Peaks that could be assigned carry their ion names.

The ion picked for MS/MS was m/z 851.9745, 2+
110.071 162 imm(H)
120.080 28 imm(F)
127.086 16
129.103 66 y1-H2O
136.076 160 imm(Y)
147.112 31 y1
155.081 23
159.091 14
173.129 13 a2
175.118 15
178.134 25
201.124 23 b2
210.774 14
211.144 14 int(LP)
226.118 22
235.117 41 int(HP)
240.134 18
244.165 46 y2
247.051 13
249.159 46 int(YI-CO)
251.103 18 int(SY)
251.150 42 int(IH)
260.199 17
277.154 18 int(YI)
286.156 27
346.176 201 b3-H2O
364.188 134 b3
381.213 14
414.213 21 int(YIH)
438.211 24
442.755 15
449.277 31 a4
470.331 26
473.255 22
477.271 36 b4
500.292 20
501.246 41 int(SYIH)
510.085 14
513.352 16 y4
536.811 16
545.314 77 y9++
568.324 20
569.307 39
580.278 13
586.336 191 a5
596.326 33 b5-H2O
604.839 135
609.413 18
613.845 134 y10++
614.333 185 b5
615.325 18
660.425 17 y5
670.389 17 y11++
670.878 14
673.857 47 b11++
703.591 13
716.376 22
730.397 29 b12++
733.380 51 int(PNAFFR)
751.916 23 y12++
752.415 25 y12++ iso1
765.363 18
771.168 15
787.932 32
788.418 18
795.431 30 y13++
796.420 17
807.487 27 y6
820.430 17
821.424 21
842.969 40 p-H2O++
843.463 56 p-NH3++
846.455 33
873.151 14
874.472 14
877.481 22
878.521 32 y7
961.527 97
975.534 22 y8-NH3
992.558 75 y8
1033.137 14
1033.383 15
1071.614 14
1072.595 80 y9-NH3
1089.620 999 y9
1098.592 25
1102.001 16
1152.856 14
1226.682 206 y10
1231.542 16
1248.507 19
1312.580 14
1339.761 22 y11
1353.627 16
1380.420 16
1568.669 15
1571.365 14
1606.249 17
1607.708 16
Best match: LSYIHPNAFFRLPK
Reliability: confident
Could also be: none
Chemical formula: C83H123N21O18
Calculated mass: 1701.9355 Da
Precursor neutral mass: 1701.934 Da
Residues the ladder does not order: none

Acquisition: Experimental condition: run type: standard. Fragmentation by HCD. Material: synthetic peptides.